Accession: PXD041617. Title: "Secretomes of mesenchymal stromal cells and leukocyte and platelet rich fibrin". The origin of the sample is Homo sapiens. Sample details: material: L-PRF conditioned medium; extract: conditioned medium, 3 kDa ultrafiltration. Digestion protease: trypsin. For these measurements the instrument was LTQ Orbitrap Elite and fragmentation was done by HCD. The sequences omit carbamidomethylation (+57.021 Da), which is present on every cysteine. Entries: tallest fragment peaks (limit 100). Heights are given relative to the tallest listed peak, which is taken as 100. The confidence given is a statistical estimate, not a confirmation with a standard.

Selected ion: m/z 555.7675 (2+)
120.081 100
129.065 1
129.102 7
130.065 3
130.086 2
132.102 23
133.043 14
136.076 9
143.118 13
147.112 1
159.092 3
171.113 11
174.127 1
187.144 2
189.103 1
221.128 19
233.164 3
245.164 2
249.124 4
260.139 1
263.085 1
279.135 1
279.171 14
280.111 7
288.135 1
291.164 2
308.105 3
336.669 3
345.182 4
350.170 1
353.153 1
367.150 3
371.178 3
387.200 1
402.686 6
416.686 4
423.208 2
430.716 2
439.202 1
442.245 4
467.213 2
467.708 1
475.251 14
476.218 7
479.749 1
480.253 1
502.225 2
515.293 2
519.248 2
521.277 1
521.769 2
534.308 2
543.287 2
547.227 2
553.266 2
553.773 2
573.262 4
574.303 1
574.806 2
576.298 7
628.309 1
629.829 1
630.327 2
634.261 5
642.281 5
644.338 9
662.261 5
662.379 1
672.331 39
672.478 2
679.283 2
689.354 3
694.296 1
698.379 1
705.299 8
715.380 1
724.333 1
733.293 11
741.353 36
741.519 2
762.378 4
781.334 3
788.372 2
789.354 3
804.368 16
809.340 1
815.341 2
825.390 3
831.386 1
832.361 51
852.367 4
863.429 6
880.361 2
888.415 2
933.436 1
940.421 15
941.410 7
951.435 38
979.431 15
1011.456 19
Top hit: GFDVGPVCFL (confidence 0.95)
Monoisotopic mass: 1109.5216 Da
Share of listed intensity explained: 49%
Source protein: Collagen alpha-1(I) chain (COL1A1, P02452)
Position in protein: 1455-1464
Matched peaks: {"imm(F)": 120.081, "y1": 132.102, "imm(C(cam))": 133.043, "y2": 279.171, "y3": 439.202, "b5": 476.218, "b6": 573.262, "a7": 644.338, "b7": 672.331, "a8": 804.368, "b8": 832.361, "y8-H2O": 888.415, "a9": 951.435, "b9": 979.431}